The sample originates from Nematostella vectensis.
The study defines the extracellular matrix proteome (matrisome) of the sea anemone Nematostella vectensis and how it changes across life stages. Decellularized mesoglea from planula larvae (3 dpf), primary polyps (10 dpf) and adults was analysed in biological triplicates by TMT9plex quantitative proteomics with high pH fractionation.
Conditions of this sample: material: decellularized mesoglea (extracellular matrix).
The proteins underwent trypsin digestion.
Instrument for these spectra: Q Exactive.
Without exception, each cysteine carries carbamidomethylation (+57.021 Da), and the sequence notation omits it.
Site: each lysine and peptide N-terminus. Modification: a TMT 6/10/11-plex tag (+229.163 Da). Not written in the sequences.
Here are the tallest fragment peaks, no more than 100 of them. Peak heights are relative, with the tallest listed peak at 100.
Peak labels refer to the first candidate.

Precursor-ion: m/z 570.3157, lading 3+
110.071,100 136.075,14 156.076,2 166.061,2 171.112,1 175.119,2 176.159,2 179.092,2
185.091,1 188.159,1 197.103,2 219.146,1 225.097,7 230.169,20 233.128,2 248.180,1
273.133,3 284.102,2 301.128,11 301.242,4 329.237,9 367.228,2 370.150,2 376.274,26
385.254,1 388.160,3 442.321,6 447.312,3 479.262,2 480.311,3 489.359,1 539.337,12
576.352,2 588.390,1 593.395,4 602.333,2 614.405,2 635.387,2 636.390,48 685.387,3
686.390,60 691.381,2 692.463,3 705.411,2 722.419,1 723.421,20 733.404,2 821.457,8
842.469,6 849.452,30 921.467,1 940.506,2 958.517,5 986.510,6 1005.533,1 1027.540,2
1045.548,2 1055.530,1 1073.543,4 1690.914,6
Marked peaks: 376.274 [y(1) +K] | 539.337 [y(2) +Y] | 636.390 [y(3) +P] | 723.421 [y(4) +S] | 329.237 [b(1) +V] | 442.321 [b(2) +I] | 686.390 [b(4) +ED] | 849.452 [b(5) +Y] | 986.510 [b(6) +H] | 1073.543 [b(7) +S] | 705.411 [y(4)-18] | 842.469 [y(5)-18] | 1005.533 [y(6)-18] | 1055.530 [b(7)-18] | 301.242 [a(1)] | 821.457 [a(5)] | 958.517 [a(6)] | 1045.548 [a(7)] | 185.091 [internal SP] | 197.103 [internal HS-28] | 225.097 [internal HS] | 273.133 [internal YH-28] | 301.128 [internal YH] | 370.150 [internal YHS-18] | 388.160 [internal YHS] | 110.071 [imm H] | 136.075 [imm Y] | 230.169 [cleaved tag]
Proposed sequence: VIEDYHSPYK (almost certain)
Formula: C74[13C]8H123N15[15N]2O22 | Calculated monoisotopic mass: 1707.9238 Da | Matched intensity: 86% | Bonds covered: 8 of 9 | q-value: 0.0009 | Precursor neutral mass: 1707.925 Da | Residues the ladder does not order: E3-D4